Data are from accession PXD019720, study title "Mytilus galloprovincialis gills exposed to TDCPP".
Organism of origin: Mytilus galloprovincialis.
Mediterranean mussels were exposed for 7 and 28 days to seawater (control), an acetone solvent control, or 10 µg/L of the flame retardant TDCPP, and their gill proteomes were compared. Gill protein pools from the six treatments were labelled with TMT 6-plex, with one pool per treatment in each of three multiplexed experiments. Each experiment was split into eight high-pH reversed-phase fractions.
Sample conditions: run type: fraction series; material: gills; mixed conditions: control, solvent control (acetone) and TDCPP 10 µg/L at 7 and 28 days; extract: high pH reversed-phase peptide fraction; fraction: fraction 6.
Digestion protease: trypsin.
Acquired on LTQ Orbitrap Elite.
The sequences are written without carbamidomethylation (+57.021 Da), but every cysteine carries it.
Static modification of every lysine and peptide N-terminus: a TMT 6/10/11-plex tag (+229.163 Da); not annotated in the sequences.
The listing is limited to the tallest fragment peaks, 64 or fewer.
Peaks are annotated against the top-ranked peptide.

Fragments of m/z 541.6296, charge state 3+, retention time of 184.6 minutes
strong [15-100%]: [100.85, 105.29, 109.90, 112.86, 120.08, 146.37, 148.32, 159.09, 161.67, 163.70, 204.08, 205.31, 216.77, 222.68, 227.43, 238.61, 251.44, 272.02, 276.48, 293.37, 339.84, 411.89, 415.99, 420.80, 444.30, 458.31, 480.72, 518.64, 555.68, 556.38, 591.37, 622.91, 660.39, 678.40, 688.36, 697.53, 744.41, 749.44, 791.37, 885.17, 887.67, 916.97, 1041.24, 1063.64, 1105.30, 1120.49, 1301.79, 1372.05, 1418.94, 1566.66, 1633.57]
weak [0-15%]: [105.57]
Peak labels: 120.08 (imm F), 159.09 (imm W), 444.30 (b2), 458.31 (y4), 591.37 (b3), 660.39 (b4-H2O), 678.40 (b4), 688.36 (y6), 749.44 (b5)
Interpretation: TIFSAWDDGIIR - high, 99%
Chemical formula: C72[13C]4H116N17[15N]O21
Calculated monoisotopic mass: 1621.8667 Da
Precursor error: +0.2 ppm
Intensity explained: 27%
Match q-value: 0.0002
Stretches of unproven order: T1-I2, G9-R12